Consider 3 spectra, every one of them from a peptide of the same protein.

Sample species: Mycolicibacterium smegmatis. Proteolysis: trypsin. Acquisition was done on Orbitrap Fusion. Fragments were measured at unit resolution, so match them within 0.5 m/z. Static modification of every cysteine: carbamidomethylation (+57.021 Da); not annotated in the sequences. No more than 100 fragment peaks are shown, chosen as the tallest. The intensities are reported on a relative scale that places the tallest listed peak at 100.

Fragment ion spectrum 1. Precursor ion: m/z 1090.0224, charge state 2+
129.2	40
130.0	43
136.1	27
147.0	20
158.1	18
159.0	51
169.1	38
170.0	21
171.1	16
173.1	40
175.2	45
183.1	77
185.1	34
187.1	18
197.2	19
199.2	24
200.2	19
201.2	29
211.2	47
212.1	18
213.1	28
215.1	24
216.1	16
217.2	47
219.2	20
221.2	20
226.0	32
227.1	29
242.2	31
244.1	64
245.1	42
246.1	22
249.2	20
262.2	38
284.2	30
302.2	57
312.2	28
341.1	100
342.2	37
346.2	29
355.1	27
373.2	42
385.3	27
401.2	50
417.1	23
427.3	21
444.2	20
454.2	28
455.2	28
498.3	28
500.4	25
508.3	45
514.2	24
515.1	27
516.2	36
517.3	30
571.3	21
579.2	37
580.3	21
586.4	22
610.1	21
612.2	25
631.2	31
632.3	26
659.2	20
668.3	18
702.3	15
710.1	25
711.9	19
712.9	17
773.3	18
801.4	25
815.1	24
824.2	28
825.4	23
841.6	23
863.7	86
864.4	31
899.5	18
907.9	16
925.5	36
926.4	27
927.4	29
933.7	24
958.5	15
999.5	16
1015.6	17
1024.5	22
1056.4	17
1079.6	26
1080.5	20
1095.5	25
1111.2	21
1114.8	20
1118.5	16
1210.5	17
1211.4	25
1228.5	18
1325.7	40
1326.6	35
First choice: DGAPLPFGVDDAVTNMAFVDK (almost certain)
What each peak is: y(1)-H2O at 129.2, y(1) at 147.0, b(2) at 173.1, b(3)-H2O at 226.0, b(3) at 244.1, y(2) at 262.2, b(4) at 341.1, b(5) at 454.2, y(4) at 508.3, y(5) at 579.2, y(15) 2+ at 815.1, y(16) 2+ at 863.7, y(8) at 925.5, y(9) at 1024.5, y(10) at 1095.5, y(11) at 1210.5, y(12) at 1325.7, y(12) 13C at 1326.6

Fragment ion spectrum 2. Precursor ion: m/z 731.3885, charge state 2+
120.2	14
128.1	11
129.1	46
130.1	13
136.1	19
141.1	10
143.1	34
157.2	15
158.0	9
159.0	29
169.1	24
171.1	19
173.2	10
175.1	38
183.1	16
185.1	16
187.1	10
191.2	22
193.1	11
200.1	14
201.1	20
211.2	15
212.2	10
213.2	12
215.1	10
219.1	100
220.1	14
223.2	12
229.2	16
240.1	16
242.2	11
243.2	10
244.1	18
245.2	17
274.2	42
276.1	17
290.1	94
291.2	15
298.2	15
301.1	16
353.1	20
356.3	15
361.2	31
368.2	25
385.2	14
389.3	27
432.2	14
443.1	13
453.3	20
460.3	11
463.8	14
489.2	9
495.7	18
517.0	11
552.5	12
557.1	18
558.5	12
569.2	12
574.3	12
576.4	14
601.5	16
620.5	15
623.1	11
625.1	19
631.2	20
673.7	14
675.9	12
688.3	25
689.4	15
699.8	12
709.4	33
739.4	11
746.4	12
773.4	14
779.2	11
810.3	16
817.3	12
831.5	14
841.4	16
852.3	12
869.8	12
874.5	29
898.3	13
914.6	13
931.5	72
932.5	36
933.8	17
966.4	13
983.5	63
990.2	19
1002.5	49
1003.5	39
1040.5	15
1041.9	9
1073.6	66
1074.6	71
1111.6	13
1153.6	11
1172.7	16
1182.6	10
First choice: AFAVAAGGELGEITR (almost certain)
What each peak is: imm. F at 120.2, y(1) at 175.1, a(2) at 191.2, b(2)-H2O at 201.1, b(2) at 219.1, y(2) at 276.1, b(3) at 290.1, a(4) at 361.2, y(3) or b(4) at 389.3, b(5) at 460.3, y(6) at 688.3, y(6) 13C at 689.4, y(7) at 817.3, y(8) at 874.5, y(9) at 931.5, y(9) 13C at 932.5, y(10) at 1002.5, y(10) 13C at 1003.5, y(11) at 1073.6, y(12) at 1172.7

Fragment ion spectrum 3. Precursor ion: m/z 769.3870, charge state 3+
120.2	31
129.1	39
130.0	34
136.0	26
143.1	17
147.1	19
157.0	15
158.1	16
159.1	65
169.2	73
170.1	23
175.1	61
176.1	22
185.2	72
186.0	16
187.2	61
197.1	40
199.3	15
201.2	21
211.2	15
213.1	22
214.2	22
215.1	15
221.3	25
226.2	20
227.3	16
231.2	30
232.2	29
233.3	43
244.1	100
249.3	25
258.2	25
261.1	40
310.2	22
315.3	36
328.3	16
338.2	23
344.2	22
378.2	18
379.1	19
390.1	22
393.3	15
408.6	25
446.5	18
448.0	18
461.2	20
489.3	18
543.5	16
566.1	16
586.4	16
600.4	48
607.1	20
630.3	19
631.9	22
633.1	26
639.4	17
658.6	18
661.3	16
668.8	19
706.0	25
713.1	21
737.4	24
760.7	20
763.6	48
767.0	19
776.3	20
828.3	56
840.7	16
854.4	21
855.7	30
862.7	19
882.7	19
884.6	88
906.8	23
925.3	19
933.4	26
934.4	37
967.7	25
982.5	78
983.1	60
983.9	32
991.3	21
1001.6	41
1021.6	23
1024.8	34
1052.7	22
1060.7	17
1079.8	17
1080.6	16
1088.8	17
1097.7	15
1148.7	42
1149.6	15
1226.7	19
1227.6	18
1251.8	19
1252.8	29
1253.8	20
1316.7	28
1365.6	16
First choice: DAGVPVLEGFHYHFHPVTQR (almost certain)
What each peak is: imm. F at 120.2, imm. Y at 136.0, y(1)-NH3 at 158.1, a(2) at 159.1, y(1) at 175.1, b(2) at 187.2, b(3) at 244.1, y(5) at 600.4, y(10) 2+ at 661.3, y(6) at 737.4, y(13) 2+ at 828.3, y(7) or y(14) 2+ at 884.6, y(15) 2+ at 934.4, y(16) 2+ at 982.5, y(8) at 1021.6, y(18) 2+ at 1060.7

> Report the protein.
D-oliose 4-ketoreductase (MSMEG_4652, A0R177).

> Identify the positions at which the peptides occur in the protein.
DAGVPVLEGFHYHFHPVTQR (114-133), AFAVAAGGELGEITR (134-148), DGAPLPFGVDDAVTNMAFVDK (300-320).

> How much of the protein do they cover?
Coverage = 56/330 residues = 17%.